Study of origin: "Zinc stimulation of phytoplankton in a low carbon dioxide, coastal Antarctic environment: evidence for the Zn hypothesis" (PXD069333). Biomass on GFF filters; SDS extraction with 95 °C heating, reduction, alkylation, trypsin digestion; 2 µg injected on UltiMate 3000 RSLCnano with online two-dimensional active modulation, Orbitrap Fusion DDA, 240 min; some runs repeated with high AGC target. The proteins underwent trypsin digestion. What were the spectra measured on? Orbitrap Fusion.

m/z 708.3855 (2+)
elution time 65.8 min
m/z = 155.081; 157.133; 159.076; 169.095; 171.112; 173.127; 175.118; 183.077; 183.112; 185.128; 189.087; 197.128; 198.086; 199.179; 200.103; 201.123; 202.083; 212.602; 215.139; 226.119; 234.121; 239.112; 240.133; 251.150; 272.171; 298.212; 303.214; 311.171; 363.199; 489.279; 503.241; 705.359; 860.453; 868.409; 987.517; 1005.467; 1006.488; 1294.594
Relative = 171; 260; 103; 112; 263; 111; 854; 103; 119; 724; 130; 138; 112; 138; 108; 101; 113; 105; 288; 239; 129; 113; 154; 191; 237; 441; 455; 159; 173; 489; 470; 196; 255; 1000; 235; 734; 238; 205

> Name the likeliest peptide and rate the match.
IALLHYTDGEKR (99%)

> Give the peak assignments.
a2 (157.133), y1 (175.118), b2 (185.128), int(LH) (251.150), b3 (298.212), y2 (303.214), y4 (489.279), y8²⁺ (503.241), y6 (705.359), y7 (868.409), y8 (1005.467)